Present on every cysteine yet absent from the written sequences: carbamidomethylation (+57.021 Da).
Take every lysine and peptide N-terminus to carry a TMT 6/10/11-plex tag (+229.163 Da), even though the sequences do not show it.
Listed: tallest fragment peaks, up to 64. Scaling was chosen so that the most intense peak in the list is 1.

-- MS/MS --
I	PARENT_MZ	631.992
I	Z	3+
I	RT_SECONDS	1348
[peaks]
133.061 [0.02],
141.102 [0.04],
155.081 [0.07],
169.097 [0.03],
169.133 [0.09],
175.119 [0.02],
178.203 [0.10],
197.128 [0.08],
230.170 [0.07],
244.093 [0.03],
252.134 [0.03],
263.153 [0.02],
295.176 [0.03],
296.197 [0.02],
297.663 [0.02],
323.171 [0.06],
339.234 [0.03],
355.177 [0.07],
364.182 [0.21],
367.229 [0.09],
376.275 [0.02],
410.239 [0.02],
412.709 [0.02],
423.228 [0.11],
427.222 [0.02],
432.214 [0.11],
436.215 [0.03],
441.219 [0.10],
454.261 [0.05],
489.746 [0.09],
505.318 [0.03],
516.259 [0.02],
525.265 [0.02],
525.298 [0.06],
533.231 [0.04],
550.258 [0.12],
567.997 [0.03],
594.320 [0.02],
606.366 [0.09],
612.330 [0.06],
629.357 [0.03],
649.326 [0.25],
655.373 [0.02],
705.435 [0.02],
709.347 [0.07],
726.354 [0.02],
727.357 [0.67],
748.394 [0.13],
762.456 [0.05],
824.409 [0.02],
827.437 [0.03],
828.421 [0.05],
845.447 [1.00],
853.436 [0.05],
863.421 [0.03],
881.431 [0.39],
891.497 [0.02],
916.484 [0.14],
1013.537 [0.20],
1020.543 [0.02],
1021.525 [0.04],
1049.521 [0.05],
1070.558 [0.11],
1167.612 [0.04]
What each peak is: 175.119 (y1 +R), 436.215 (y4 +SSS), 550.258 (y5 +N), 649.326 (y6 +V), 748.394 (y7 +V), 845.447 (y8 +P), 423.228 (y8++), 916.484 (y9 +A), 1013.537 (y10 +P), 1070.558 (y11 +G), 1167.612 (y12 +P), 367.229 (b1 +H), 454.261 (b2 +S), 525.298 (b3 +A), 263.153 (b3++), 612.330 (b4 +S), 727.357 (b5 +D), 364.182 (b5++), 824.409 (b6 +P), 412.709 (b6++), 881.431 (b7 +G), 441.219 (b7++), 489.746 (b8++ +P), 1049.521 (b9 +A), 525.265 (b9++), 533.231 (y5-NH3), 827.437 (y8-H2O), 828.421 (y8-NH3), 594.320 (b4-H2O), 297.663 (b4-H2O++), 709.347 (b5-H2O), 355.177 (b5-H2O++), 863.421 (b7-H2O), 432.214 (b7-H2O++), 516.259 (b9-H2O++), 339.234 (a1), 853.436 (a7), 1021.525 (a9), 141.102 (int. PA-CO), 155.081 (int. PG), 169.097 (int. PA), 169.133 (int. PV-CO), 197.128 (int. PV), 252.134 (int. PGP), 296.197 (int. PVV), 323.171 (int. PGPA), 410.239 (int. PVVN), 230.170 (cleaved tag)
Match: HSASDPGPAPVVNSSSR
Conf.: 99%
PTMs: only the fixed ones
Elemental formula: C76[13C]4H129N24[15N]O28
Matched intensity: 90%
Bond coverage: 14 of 16
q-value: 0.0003
Species: Mus musculus
Neutral mass: 1892.954 Da

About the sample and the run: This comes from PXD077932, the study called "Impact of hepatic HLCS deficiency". The sample was taken from Mus musculus. The sample: run type: fraction series; material: liver; genotype: Hlcs floxed; time: 24 h fasted; tmt mix: eGFP-injected control and iCre-injected Hlcs liver knockout; fraction: 8. The protein sample was treated with trypsin for digestion. Acquired on Orbitrap Fusion Lumos with HCD.